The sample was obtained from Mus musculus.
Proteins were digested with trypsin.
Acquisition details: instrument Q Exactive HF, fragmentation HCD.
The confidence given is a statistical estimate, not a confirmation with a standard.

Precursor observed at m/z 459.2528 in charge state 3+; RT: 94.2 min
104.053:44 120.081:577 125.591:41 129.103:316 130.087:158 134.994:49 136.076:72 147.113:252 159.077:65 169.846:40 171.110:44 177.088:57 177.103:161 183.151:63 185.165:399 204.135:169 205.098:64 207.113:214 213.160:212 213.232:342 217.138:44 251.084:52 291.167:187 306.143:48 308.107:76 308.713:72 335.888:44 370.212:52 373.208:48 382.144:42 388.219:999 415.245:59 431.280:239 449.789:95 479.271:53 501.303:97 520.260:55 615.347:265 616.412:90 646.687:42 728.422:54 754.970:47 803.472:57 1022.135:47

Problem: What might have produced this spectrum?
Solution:
* VLGFCQLNLPSGK | very high

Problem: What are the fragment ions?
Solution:
| m/z | ion |
|---|---|
| 120.08 | Imm-F |
| 129.10 | y1-H2O |
| 130.09 | y1-NH3 |
| 147.11 | y1 |
| 177.10 | int GF-CO |
| 185.17 | a2 |
| 204.14 | y2 |
| 205.10 | int GF |
| 213.16 | b2 |
| 251.08 | int FC |
| 291.17 | y3 |
| 308.11 | int GFC |
| 370.21 | y4-H2O |
| 388.22 | y4 |
| 501.30 | y5 |
| 520.26 | b5 |
| 615.35 | y6 |

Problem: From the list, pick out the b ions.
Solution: b2 and b5.

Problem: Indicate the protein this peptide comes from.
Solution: Sodium/potassium-transporting ATPase subunit alpha-2 (Atp1a2, Q6PIE5), residues 549 to 561.

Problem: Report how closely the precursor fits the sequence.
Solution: The calculated m/z comes out at 459.2516, for an error of +2.6 ppm.

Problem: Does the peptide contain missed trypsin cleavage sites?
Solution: Count: 0.